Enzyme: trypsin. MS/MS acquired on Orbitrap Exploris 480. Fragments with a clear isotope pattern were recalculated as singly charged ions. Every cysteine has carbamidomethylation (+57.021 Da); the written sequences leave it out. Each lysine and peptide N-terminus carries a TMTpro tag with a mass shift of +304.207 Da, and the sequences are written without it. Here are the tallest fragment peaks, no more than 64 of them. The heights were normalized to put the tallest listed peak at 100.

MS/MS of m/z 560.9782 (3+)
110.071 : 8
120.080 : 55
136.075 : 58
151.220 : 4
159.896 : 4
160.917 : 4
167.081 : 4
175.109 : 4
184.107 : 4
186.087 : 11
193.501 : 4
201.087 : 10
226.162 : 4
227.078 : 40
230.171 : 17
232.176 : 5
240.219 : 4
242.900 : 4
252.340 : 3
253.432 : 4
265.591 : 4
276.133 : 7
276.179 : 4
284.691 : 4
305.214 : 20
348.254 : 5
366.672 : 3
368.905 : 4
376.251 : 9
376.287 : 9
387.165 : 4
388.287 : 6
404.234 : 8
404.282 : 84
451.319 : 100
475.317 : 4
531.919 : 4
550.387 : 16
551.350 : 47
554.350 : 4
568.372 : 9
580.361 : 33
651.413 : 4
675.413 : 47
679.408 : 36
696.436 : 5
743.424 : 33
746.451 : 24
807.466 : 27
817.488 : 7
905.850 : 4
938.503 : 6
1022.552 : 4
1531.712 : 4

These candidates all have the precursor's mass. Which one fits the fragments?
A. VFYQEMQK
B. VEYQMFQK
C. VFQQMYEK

(C)
b and y ions matched to peaks: 4 for A, 3 for B and 9 for C.

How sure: high
What each peak is: 120.080 (Imm-F), 136.075 (Imm-Y), 226.162 (y1 2+), 276.133 (int FQ), 305.214 (whole tag), 376.287 (a1), 404.282 (b1), 451.319 (y1), 551.350 (b2), 580.361 (y2), 651.413 (a3), 679.408 (b3), 743.424 (y3), 807.466 (b4), 938.503 (b5)